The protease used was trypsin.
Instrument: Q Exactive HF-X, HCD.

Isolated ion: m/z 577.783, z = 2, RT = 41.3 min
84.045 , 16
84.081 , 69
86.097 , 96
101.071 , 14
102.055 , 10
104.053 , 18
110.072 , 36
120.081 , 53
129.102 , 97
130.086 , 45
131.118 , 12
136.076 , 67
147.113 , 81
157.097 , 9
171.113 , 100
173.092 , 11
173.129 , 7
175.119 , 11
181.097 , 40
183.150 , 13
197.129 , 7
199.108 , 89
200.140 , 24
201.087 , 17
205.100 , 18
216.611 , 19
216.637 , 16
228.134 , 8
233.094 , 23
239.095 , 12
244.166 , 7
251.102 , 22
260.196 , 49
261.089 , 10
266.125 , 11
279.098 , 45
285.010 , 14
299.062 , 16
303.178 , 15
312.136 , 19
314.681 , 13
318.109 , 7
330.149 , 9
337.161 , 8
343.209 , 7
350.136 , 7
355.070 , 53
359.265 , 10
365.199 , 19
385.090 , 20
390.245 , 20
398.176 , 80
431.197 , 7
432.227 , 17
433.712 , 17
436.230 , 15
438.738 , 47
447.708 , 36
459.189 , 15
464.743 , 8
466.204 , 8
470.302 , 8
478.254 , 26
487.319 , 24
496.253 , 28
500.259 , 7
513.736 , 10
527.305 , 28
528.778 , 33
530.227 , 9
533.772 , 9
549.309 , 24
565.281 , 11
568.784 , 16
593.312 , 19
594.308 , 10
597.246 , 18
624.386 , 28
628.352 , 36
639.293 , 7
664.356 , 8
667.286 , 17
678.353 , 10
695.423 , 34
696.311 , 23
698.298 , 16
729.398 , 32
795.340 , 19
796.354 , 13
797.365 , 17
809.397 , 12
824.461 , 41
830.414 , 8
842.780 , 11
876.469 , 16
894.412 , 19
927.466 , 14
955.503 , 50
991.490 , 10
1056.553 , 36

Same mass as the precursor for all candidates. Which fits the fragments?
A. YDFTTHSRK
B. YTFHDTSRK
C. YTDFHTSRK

A, namely YDFTTHSRK. b and y ions matched in the spectrum: 12 for A, 4 for B and 6 for C.

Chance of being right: 99%
Matched peaks: 129.102 is y_1-18, 147.113 is y_1, 398.176 is a_3, 84.081 is immonium K-17, 136.076 is immonium Y, 120.081 is immonium F, 438.738 is y_7^2+, 130.086 is y_1-17, 279.098 is b_2, 110.072 is immonium H, 628.352 is y_5, 729.398 is y_6, 527.305 is y_4, 496.253 is y_8^2+, 251.102 is a_2, 390.245 is y_3, 365.199 is y_6^2+, 568.784 is parent-18^2+, 876.469 is y_7, 314.681 is y_5^2+, 261.089 is b_2-18, 991.490 is y_8